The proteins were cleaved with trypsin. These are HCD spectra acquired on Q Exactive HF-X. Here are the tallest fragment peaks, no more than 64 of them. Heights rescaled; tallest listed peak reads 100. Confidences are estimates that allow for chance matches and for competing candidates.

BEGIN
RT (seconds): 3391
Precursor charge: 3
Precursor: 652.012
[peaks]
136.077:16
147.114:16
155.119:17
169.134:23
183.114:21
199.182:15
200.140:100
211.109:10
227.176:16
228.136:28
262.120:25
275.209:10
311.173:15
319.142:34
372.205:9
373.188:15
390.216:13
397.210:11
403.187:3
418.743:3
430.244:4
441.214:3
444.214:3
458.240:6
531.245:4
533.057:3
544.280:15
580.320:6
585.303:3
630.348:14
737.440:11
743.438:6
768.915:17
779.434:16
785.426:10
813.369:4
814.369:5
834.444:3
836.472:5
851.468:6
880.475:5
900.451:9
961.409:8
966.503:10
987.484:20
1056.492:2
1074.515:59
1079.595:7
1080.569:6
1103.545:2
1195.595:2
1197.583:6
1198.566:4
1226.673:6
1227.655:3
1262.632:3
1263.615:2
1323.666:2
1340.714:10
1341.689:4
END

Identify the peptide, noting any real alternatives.
1. FNGVPVNFLDNPHIDKK [very high, 99%]

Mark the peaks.
319.142 [b3] | 262.120 [b2] | 768.915 [y13^2] | 147.114 [y1] | 311.173 [PVN internal] | 737.440 [y6] | 275.209 [y2] | 1340.714 [y11] | 966.503 [y8] | 1079.595 [y9] | 458.240 [PVNF internal] | 1226.673 [y10] | 851.468 [y7] | 834.444 [y7-NH3] | 1103.545 [b10] | 1323.666 [y11-NH3]
Probable second peptide in the scan: NLSSDLQFYSK [z=2] - 228.136 [b2] | 397.210 [y3] | 544.280 [y4] | 785.426 [y6] | 900.451 [y7] | 987.484 [y8] | 1074.515 [y9]